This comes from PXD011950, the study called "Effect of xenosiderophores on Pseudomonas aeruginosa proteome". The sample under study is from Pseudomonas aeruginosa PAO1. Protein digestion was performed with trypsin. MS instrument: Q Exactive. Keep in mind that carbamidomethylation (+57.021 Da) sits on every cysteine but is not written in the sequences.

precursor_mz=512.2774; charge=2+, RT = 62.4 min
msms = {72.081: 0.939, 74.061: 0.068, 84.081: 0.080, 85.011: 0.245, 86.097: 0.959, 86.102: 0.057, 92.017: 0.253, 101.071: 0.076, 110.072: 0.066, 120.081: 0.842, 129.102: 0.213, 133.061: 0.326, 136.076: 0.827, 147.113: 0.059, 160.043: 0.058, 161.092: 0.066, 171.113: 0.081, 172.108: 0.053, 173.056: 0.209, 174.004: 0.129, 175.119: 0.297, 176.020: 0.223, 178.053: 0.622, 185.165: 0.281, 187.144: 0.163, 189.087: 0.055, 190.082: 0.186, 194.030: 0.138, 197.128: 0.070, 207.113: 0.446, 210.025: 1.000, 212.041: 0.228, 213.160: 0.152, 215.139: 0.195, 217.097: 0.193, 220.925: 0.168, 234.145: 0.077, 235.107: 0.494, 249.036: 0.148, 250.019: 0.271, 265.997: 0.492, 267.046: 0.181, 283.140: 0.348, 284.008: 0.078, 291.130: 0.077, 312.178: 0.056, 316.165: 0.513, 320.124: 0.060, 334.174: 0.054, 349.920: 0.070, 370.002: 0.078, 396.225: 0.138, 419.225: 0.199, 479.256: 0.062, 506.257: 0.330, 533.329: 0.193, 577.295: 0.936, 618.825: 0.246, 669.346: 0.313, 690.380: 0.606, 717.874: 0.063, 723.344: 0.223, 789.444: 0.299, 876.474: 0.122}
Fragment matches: [(86.097, "imm(L/I)"), (72.081, "imm(V)"), (577.295, "y7"), (120.081, "imm(F)"), (690.380, "y8"), (316.165, "b3-H2O"), (235.107, "b2"), (207.113, "a2"), (506.257, "y6"), (789.444, "y9"), (185.165, "internal VL-CO"), (129.102, "y1-H2O"), (419.225, "y5"), (217.097, "b2-H2O"), (213.160, "internal VL"), (876.474, "y10"), (84.081, "imm(K-NH3)"), (234.145, "y2"), (147.113, "y1"), (334.174, "b3")]
ID: FSVLASGGASK
ID confidence: very high, 99%
Mods: none; Elemental formula: C45H74N12O15; Monoisotopic mass: 1022.5397 Da; Precursor error: +0.6 ppm; Matched intensity: 47%; Cleavages seen: 8 of 10; Protein's organism: Pseudomonas aeruginosa